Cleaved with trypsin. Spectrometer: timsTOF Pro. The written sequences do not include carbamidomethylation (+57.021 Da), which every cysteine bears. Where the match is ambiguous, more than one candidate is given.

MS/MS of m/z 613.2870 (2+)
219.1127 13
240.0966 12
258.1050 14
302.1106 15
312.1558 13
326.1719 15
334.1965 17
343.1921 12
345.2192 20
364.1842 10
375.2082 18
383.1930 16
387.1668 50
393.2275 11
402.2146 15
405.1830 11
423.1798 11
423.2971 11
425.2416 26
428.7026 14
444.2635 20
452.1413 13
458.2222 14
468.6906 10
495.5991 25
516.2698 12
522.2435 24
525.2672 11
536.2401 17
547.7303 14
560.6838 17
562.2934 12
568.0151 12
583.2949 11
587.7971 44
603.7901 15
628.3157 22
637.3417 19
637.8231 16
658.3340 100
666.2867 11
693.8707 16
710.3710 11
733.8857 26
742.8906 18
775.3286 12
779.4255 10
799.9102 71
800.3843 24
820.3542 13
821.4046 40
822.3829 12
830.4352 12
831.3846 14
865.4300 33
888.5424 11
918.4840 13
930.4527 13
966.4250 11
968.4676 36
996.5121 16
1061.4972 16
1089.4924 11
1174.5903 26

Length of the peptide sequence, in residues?
9 residues long.

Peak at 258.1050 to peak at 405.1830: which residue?
Spacing 147.0780 -> phenylalanine (F), residue mass 147.0684.

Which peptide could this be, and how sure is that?
1) EQFYPWPMK [98%]

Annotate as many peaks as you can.
240.0966 → b2-H2O+
258.1050 → b2+
375.2082 → y3+
387.1668 → b3-H2O+
405.1830 → b3+
658.3340 → y5+
821.4046 → y6+
968.4676 → y7+

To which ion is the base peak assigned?
m/z 658.3340 corresponds to y5+, i.e. the last 5 residues (PWPMK), charge 1+.